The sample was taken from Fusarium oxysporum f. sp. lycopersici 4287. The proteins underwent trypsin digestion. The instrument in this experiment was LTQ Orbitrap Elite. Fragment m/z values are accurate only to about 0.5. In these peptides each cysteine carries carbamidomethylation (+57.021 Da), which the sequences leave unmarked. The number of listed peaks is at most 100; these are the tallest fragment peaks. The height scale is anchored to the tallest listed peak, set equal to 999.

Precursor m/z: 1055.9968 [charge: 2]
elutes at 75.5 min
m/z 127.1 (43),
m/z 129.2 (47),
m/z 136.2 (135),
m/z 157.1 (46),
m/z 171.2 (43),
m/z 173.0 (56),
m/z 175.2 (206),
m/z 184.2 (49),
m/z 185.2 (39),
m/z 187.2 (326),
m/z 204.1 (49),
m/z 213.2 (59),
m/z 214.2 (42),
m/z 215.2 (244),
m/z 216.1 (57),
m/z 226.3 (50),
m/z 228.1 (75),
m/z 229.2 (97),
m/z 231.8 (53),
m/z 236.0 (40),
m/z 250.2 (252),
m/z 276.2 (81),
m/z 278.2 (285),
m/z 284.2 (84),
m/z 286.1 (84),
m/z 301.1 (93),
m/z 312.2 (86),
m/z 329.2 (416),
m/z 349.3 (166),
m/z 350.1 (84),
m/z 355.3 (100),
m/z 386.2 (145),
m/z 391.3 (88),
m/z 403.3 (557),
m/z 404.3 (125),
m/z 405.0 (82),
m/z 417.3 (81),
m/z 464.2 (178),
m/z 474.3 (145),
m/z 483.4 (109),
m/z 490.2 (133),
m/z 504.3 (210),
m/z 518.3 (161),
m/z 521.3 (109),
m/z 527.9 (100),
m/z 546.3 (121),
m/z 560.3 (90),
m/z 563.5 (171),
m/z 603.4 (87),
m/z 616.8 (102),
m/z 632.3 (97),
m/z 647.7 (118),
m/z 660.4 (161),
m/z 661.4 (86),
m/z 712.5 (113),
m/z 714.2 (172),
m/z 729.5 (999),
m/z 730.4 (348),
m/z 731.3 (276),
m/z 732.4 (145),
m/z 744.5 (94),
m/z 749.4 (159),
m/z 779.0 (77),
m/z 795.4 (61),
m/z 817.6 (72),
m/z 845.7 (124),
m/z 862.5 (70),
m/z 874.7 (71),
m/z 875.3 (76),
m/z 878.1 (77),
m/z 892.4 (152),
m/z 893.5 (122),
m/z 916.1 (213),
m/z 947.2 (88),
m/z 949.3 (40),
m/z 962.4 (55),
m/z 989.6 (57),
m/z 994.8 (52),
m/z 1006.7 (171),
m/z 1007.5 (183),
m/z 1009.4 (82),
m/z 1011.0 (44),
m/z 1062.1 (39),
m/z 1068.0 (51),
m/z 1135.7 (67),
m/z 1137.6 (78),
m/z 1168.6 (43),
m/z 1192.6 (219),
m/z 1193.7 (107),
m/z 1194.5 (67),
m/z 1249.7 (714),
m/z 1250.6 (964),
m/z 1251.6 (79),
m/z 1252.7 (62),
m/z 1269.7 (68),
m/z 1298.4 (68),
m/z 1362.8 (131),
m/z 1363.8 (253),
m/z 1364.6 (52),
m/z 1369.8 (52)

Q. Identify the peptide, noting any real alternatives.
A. TLNYADALGGENYPQTPMR [0.99]

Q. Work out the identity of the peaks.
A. imm. Y at 136.2 | y1-H2O at 157.1 | y1 at 175.2 | a2 at 187.2 | b2 at 215.2 | b3-NH3 at 312.2 | b3 at 329.2 | y3 at 403.3 | y3 isotope at 404.3 | b4-H2O at 474.3 | y4 at 504.3 | b5-NH3 at 546.3 | b5 at 563.5 | y5 at 632.3 | b6-H2O at 660.4 | y6-NH3 at 712.5 | y6 at 729.5 | y6 isotope at 730.4 | b7 at 749.4 | b8 at 862.5 | y7 at 892.4 | y8-NH3 at 989.6 | y8 at 1006.7 | y9 at 1135.7 | y10 at 1192.6 | y10 isotope at 1193.7 | y11 at 1249.7 | y12 at 1362.8